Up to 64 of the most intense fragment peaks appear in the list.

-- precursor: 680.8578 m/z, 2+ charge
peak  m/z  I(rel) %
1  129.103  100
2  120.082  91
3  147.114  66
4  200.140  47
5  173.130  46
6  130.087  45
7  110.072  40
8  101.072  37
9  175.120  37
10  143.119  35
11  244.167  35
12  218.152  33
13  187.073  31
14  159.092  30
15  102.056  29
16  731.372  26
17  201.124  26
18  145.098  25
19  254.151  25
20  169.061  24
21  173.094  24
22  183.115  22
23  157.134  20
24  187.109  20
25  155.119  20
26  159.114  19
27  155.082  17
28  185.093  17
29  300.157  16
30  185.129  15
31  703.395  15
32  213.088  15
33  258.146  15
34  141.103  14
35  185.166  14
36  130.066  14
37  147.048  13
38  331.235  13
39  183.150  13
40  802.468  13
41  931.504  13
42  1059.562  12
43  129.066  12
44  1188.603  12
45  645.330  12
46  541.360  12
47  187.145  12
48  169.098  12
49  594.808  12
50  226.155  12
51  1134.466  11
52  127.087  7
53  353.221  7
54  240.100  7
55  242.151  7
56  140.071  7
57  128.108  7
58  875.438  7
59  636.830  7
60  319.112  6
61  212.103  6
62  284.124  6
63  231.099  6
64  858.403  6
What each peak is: 147.11 [y1 +K] | 218.15 [y2 +A] | 331.24 [y3 +I] | 703.40 [y6 +KED] | 802.47 [y7 +V] | 931.50 [y8 +E] | 1059.56 [y9 +Q] | 1188.60 [y10 +E] | 594.81 [y10++] | 645.33 [y11++ +T] | 173.09 [b2 +AT] | 129.10 [y1-H2O] | 130.09 [y1-NH3] | 200.14 [y2-H2O] | 201.12 [y2-NH3] | 636.83 [y11-NH3++] | 155.08 [b2-H2O] | 284.12 [b3-H2O] | 145.10 [a2] | 300.16 [int(DIA)] | 101.07 [imm(Q)] | 102.06 [imm(E)]
Proposed peptide: ATEQEVKEDIAK (90%)
Share of listed intensity explained: 42%
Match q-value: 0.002
Residues the ladder does not order: K7-D9

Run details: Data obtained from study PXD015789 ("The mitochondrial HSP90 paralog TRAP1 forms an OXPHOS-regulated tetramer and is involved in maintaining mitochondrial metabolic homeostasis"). Source species: Homo sapiens. Sample details: strain: HEK293T; material: mitochondrial lysate pull-down; treatment: bait: TRAP1 wild type. Protease for the digest: trypsin. Instrument: Q Exactive; fragmentation: HCD.